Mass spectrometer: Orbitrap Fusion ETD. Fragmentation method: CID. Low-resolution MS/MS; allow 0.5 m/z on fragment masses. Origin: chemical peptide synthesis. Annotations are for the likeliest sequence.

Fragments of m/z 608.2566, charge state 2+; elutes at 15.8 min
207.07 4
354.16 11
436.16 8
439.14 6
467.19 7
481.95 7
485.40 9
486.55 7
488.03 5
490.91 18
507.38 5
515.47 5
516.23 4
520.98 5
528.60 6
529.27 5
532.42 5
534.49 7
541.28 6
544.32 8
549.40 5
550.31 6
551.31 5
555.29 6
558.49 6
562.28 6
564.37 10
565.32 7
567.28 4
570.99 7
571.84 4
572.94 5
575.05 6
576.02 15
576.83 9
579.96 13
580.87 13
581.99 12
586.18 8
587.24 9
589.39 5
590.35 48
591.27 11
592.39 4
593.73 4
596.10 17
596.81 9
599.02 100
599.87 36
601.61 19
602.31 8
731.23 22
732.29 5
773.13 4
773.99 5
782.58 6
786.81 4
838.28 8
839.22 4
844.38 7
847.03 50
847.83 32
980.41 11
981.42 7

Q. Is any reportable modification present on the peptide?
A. No modification to report.

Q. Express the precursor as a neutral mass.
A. 1214.499 Da; that is (m/z − 1.00728) times 2.

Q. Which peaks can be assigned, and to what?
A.
- y4, 488.03
- y6 +DQ, 731.23
- y7 +I, 844.38
- b4, 485.40
- b3-H2O, 354.16
- b4-H2O, 467.19
- prec-H2O(2+), 599.02
- y6 isotope, 732.29

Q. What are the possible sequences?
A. ENQIDQNSMH
Est. probability: 0.99
Other contenders: none found

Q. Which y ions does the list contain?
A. y4, y6 and y7.

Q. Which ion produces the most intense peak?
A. Peak m/z 599.02 -> prec-H2O(2+): the whole peptide after loss of water.

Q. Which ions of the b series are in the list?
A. b4.